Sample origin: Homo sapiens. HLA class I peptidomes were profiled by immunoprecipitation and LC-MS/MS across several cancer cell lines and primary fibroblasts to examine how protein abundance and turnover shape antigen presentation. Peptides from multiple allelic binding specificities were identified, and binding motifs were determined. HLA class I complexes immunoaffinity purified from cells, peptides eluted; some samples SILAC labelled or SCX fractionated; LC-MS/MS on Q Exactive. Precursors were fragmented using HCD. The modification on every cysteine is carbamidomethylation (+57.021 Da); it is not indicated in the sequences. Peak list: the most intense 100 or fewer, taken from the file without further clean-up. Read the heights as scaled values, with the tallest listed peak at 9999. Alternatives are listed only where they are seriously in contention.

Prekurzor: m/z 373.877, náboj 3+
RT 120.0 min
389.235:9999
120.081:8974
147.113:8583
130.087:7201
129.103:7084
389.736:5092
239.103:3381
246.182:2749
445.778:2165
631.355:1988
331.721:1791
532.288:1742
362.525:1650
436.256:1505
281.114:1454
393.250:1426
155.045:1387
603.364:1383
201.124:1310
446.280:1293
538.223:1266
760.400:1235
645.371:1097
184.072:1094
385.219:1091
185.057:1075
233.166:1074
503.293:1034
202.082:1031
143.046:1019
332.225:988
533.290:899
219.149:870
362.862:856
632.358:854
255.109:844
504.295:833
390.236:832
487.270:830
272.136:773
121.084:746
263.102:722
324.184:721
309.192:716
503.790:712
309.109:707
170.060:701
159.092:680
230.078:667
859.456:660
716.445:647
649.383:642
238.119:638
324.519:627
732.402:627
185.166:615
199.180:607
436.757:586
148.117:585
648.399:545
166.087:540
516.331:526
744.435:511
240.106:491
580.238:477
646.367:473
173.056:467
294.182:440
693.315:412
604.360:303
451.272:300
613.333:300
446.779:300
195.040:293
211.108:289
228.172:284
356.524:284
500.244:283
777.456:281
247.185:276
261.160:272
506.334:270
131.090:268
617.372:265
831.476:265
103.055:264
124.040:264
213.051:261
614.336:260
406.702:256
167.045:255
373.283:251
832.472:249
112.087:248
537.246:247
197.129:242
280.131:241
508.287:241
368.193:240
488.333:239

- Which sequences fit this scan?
  NDLDRLFVK (confidence 0.99)

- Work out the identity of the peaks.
  389.235: y6^2, 120.081: F immonium, 147.113: y1, 130.087: y1-NH3, 129.103: y1-H2O, 389.736: y6^2 13C, 246.182: y2, 445.778: y7^2, 331.721: y5^2, 532.288: int. DRLF, 393.250: y3, 446.280: y7^2 13C, 385.219: int. LDR, 233.166: int. LF-CO, 503.293: y8^2, 202.082: a2, 332.225: y5^2 13C, 533.290: int. DRLF 13C, 504.295: y8^2 13C2, 390.236: y6^2 13C2, 272.136: int. DR, 121.084: F immonium 13C, 503.790: y8^2 13C, 230.078: b2, 148.117: y1 13C, 516.331: int. RLFV, 446.779: y7^2 13C2, 228.172: y2-H2O, 500.244: int. DLDR, 777.456: y6, 247.185: y2 13C, 261.160: int. LF, 506.334: y4, 131.090: y1-NH3 13C, 213.051: b2-NH3, 112.087: R-NH3 immonium, 197.129: y3^2

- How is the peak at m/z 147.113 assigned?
  m/z: 147.113 | Ion: y1 | Description: the last residue (K), charge 1+